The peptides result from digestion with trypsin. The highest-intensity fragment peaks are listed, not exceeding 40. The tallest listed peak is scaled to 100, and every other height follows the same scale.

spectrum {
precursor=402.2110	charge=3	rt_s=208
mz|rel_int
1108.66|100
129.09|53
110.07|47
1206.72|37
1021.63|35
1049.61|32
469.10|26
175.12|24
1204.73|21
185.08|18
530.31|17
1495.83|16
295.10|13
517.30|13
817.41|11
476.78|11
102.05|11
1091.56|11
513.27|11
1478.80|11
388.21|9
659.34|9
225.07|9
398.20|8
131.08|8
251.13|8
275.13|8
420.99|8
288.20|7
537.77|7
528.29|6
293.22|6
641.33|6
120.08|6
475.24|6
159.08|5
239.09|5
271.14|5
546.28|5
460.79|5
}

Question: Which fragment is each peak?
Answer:
| m/z | ion |
|---|---|
| 175.12 | y1 +R |
| 288.20 | y2 +I |
| 530.31 | y4 +QN |
| 659.34 | y5 +E |
| 817.41 | y7 +SA |
| 388.21 | b3 +IHH |
| 475.24 | b4 +S |
| 546.28 | b5 +A |
| 513.27 | y4-NH3 |
| 641.33 | y5-H2O |
| 537.77 | y9-NH3++ |
| 102.05 | E immonium |
| 110.07 | H immonium |

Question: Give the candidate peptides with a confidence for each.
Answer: IHHSAEQNIR
Probability correct: 99%

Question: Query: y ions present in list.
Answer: y1, y2, y4, y5 and y7.

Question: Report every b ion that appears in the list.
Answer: b3, b4 and b5.

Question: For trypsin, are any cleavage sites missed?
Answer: None.